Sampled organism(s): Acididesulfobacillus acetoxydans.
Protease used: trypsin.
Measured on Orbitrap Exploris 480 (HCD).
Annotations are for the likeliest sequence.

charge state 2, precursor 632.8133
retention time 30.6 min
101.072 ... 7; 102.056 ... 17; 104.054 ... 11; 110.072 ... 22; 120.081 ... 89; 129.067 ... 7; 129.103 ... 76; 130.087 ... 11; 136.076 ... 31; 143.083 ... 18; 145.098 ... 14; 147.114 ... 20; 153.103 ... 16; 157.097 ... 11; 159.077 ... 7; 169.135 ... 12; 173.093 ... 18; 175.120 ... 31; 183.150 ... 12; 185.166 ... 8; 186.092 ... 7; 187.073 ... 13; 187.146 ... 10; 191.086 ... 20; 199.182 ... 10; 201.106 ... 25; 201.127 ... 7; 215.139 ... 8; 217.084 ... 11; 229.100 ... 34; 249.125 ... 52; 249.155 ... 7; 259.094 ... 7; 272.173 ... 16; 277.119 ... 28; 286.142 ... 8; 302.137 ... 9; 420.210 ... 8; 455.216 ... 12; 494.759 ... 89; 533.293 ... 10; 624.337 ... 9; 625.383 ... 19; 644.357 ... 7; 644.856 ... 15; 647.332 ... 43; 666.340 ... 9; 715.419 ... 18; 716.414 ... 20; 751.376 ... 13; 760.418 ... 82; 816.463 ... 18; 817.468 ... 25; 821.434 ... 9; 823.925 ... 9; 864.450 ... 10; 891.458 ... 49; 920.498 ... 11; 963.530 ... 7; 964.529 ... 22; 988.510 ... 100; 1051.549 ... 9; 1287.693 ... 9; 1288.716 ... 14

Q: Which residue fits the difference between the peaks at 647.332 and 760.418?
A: The separation is 113.086, consistent with leucine or isoleucine (L/I) at residue mass 113.084.

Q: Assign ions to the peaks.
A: imm(E) at 102.06, imm(M) at 104.05, imm(F) at 120.08, y1 at 175.12, int PM-CO at 201.11, int PM at 229.10, a2 at 249.13, b2 at 277.12, y8++ at 494.76, y4 at 533.29, y5 at 647.33, y6 at 760.42, y7 at 891.46, y8 at 988.51

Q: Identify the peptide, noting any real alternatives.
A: FEPMLNLNMR
Confidence: 0.99

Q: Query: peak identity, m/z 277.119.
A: The peak at m/z 277.119 belongs to b2, i.e. the first 2 residues (FE), charge 1+.

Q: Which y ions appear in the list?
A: y1, y4, y5, y6, y7 and y8.

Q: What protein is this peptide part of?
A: Nicotinate-nucleotide--dimethylbenzimidazole phosphoribosyltransferase (cobT, A0A8S0XBY8), residues 316 to 325.

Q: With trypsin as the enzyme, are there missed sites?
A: Count: 0.